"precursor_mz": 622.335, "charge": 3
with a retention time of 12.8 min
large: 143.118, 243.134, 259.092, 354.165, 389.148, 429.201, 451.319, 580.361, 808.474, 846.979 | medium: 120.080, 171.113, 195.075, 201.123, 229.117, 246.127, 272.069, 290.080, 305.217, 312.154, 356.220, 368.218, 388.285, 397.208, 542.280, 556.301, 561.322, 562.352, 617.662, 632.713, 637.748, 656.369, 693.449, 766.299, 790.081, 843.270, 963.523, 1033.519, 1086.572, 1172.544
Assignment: AVEELLEC(cam)LDLEK(tmtpro) (confidence 99%)
Modifications: carbamidomethylation on C8 and a TMTpro tag on K13
Share of listed intensity explained: 59%
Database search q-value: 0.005
From protein: Unconventional myosin-XVIIIa (MYO18A, Q92614)
Protein's organism: Homo sapiens
Precursor neutral mass: 1863.983 Da
Fragment assignments:
451.319	y1
580.361	y2
808.474	y4
143.118	a2
243.134	int. EL
259.092	int. EE
429.201	b4
389.148	int. C(cam)LD
201.123	int. VE-CO
171.113	b2
693.449	y3
229.117	int. VE
1172.544	b10
542.280	b5
272.069	int. EC(cam)-H2O
562.352	y2-H2O
290.080	int. EC(cam)
356.220	int. ELL

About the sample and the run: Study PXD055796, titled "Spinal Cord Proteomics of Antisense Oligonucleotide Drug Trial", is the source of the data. The sample was sourced from Homo sapiens. The peptides result from digestion with trypsin. Instrument: Orbitrap Astral; fragmentation: HCD.